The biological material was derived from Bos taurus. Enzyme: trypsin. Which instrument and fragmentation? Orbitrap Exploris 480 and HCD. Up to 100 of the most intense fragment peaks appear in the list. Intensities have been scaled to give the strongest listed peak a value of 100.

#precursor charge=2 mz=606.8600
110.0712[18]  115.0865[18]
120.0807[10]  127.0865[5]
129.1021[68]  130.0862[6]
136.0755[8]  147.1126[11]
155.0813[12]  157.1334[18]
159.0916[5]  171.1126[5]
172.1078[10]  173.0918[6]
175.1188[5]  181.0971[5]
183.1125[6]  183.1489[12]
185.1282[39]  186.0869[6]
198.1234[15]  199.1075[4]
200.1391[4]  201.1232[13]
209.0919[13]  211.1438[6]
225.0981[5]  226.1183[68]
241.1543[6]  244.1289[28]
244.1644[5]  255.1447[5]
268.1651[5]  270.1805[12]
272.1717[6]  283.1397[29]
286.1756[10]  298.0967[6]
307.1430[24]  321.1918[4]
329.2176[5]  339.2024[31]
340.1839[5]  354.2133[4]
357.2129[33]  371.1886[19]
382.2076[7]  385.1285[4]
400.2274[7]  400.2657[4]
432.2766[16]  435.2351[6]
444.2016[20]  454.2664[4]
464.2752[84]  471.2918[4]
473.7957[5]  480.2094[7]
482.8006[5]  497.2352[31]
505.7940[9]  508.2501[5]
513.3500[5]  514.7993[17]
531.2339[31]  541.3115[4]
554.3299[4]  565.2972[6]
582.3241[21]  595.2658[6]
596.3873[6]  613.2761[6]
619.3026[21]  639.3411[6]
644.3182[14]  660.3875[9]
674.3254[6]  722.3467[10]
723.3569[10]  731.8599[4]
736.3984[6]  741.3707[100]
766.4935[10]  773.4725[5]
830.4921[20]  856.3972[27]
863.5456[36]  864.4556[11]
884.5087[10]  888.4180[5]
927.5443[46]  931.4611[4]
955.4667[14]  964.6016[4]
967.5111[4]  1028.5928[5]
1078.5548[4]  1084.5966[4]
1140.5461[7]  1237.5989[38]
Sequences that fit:
* LATPGLM(ox)IRPK (0.99)
Elemental formula: C54H97N15O14S
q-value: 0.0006
Species: Bos taurus
Observed mass: 1211.705 Da
Peak annotations: 129.1021 y1-H2O, 130.0862 y1-NH3, 147.1126 y1, 157.1334 a2, 185.1282 b2, 244.1644 y2, 268.1651 b3-H2O, 286.1756 b3, 400.2657 y3, 432.2766 y8-CH4SO++, 464.2752 y8++, 482.8006 y9-CH4SO++, 505.7940 y9-H2O++, 513.3500 y4, 514.7993 y9++, 541.3115 y10-H2O++, 596.3873 y5-CH4SO, 660.3875 y5, 766.4935 y7-CH4SO, 773.4725 y6, 830.4921 y7, 863.5456 y8-CH4SO, 927.5443 y8, 1028.5928 y9